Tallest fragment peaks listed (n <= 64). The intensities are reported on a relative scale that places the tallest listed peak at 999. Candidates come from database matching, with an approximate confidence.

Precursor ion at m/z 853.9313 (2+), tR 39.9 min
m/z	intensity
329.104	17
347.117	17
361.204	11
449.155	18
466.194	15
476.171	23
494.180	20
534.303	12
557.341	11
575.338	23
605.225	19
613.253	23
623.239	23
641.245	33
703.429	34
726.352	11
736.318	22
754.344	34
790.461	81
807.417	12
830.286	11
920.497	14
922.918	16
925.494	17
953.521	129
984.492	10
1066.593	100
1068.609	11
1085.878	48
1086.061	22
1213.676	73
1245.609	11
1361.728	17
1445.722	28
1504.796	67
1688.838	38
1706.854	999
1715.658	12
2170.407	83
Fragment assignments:
b4-18	329.10
b4	347.12
y3	361.20
a5	466.19
b5-18	476.17
b5	494.18
y5	575.34
a6	613.25
b6-18	623.24
b6	641.25
y6	703.43
b7-18	736.32
b7	754.34
y7	790.46
y8	953.52
y9	1066.59
y10	1213.68
b11	1245.61
b13	1445.72
y13	1504.80
prec	1706.85
ID: SDGSFFLYSKLTVDK
P(correct): 0.99
Modifications: none
Calculated mass: 1705.8563 Da
Precursor mass error: -4.8 ppm
Matched intensity: 82%
Backbone bonds with an ion: 11 of 14
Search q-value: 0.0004
Observed mass: 1705.848 Da
Order not fixed by the main ion series: S1-D2, G3-S4, D14-K15

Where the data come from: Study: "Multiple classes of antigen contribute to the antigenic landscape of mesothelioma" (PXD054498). Species: Homo sapiens. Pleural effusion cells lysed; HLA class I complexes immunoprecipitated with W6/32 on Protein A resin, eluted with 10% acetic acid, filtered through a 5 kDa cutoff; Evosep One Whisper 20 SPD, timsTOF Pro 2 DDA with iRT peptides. Recorded for this sample: material: pleural effusion cells; clinical group: epithelioid malignant pleural mesothelioma; extract: HLA class I peptides (W6/32 immunoprecipitation). The samples were not digested with a protease. The data come from Bruker Daltonics timsTOF series.